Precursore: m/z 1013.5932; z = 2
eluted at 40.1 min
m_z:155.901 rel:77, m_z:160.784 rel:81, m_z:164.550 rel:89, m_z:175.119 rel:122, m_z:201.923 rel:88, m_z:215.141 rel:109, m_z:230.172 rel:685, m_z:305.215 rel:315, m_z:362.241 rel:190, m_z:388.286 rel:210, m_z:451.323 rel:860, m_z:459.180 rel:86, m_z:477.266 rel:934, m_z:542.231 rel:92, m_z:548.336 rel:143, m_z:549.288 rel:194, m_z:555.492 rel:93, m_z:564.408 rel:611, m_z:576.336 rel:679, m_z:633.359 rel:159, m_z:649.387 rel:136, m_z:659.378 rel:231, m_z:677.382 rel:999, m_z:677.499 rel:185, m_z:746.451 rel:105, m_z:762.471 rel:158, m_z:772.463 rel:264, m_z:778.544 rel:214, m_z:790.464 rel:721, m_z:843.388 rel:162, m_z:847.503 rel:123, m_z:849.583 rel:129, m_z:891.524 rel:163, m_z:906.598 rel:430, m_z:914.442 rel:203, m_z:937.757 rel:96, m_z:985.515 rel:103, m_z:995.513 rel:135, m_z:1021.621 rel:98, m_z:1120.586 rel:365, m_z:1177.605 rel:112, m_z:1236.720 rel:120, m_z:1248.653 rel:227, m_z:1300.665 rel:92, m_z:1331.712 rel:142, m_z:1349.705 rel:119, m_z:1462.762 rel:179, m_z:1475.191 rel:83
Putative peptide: [TMTpro]-GDVTITNDGATILK[TMTpro], near certain
Modified residues: a TMTpro tag on the N-terminus and a TMTpro tag on K14 | Molecular formula: C76[13C]14H154N18[15N]4O29 | Calculated mass: 2025.1603 Da | Bond coverage: 13 of 13 | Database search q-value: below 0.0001 | Residues whose order the peaks leave open: none
Ions assigned: 215.141 int TI, 305.215 intact tag, 362.241 b1, 451.323 y1, 477.266 b2, 548.336 a3, 564.408 y2, 576.336 b3, 649.387 a4, 659.378 b4-H2O, 677.382 b4, 677.499 y3, 762.471 a5, 772.463 b5-H2O, 778.544 y4, 790.464 b5, 849.583 y5, 891.524 b6, 906.598 y6, 1021.621 y7, 1120.586 b8, 1177.605 b9, 1236.720 y9, 1248.653 b10, 1331.712 b11-H2O, 1349.705 b11, 1462.762 b12

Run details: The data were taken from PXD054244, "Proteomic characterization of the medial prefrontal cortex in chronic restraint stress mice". Organism: Mus musculus. Conditions of this sample: material: medial prefrontal cortex. Digestion enzyme: trypsin. Instrument: Orbitrap Fusion Lumos.